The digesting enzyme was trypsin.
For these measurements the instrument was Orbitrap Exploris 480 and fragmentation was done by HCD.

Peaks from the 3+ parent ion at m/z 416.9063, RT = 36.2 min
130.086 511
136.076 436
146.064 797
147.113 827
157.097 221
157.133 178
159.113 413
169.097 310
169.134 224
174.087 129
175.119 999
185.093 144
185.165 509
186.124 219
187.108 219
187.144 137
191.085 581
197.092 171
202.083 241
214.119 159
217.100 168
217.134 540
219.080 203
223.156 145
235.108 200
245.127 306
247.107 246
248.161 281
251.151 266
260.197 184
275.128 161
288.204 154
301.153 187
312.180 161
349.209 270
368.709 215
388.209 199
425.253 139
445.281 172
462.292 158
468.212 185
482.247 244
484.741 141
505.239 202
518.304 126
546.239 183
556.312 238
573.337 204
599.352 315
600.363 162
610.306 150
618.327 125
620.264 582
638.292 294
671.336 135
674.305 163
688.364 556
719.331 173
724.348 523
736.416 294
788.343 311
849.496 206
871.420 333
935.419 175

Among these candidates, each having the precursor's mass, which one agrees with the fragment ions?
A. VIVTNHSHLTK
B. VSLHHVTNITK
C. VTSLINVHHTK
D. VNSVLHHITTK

D = VNSVLHHITTK.

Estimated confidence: 99%
Peak annotations: y1 147.113, y1-NH3 130.086, y5 599.352, y6 736.416, y2 248.161, y3 349.209, a2 186.124, y6^2+ 368.709, y7 849.496, LHH internal 388.209, b3 301.153, b2-NH3 197.092, b2 214.119, y4 462.292, y7^2+ 425.253, y9^2+ 518.304